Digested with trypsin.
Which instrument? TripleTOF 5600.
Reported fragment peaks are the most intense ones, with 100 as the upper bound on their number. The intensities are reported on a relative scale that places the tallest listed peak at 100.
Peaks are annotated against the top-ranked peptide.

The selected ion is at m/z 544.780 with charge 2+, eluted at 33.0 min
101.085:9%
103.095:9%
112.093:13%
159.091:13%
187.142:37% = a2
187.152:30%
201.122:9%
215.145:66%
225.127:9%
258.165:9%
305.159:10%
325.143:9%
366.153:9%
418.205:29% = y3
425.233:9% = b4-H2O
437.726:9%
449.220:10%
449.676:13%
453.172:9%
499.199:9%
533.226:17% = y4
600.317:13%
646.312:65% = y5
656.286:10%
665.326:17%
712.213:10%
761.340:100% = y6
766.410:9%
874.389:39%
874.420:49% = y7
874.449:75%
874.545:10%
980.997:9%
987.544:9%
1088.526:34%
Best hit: TLIDLDDQR [99%]
PTMs: none; Calculated monoisotopic mass: 1087.5510 Da; Bonds covered: 5 of 8; Observed mass: 1087.545 Da; Stretches of unproven order: T1-L2, D7-R9